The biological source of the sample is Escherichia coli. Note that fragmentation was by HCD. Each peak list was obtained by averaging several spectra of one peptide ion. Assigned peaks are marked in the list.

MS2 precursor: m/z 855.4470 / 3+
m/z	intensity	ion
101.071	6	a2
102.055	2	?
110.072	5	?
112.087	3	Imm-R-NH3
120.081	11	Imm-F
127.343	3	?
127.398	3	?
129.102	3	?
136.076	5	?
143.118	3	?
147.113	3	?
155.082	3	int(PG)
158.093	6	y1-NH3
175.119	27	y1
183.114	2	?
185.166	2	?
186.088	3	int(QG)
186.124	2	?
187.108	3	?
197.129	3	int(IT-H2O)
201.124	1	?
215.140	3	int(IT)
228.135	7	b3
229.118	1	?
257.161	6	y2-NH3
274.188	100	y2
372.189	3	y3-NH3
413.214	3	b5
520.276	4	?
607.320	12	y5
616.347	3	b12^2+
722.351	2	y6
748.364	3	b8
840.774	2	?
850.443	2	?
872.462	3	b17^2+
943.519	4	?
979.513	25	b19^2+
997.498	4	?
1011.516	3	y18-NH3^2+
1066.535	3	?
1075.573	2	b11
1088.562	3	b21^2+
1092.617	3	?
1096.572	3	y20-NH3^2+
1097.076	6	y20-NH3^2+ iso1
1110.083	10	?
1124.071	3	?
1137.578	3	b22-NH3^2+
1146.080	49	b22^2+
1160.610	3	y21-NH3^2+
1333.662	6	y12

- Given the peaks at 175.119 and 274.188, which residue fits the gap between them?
  The spacing of 99.069 matches valine (V), whose residue mass is 99.068.

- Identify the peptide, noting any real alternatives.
  GAVQGIAELITRPGLMNVDFADVR and a sodium ion in place of a proton (+21.982 Da), position not fixed by the fragments (99%)

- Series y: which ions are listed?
  y1, y2, y5, y6 and y12.